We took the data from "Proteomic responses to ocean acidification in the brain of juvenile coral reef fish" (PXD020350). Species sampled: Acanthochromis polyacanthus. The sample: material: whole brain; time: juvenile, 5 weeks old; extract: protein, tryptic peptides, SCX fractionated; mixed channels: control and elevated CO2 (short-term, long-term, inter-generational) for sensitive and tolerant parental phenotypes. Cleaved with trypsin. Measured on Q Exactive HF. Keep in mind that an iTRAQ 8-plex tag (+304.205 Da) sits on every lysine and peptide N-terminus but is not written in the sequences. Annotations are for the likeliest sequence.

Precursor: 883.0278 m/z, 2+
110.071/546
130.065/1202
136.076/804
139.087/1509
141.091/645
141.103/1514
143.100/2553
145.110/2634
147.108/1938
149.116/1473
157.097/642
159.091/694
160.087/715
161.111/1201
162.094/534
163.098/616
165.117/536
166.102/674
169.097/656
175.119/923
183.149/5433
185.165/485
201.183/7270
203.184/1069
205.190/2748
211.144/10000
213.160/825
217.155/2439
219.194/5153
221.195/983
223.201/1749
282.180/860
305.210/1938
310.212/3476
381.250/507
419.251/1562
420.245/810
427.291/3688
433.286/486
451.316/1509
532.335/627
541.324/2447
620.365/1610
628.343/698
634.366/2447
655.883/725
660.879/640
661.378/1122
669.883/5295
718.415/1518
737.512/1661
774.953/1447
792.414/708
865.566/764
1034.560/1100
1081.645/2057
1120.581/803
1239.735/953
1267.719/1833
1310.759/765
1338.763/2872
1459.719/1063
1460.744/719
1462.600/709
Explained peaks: 217.155 (y2), 427.291 (y4), 737.512 (b1), 865.566 (b2), 1081.645 (b4), 1267.719 (b5), 634.366 (b5(2+)), 1338.763 (b6), 669.883 (b6(2+)), 718.415 (b7(2+)), 774.953 (b8(2+)), 660.879 (b6-18(2+)), 1239.735 (a5), 1310.759 (a6), 282.180 (internal-APL), 310.212 (internal-PLV), 381.250 (internal-APLV), 159.091 (imm. W), 305.210 (whole tag)
Possible sequences:
1) KQSEWAPLVV (99%)
Monoisotopic mass: 1764.0395 Da
Error: +0.9 ppm
Explained intensity: 33%
Backbone bonds with an ion: 7 of 9
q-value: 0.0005
From protein: Branched-chain-amino-acid aminotransferase (A0A3Q1FEJ1)
Location: 381-390
Protein's organism: Acanthochromis polyacanthus
Measured neutral mass: 1764.041 Da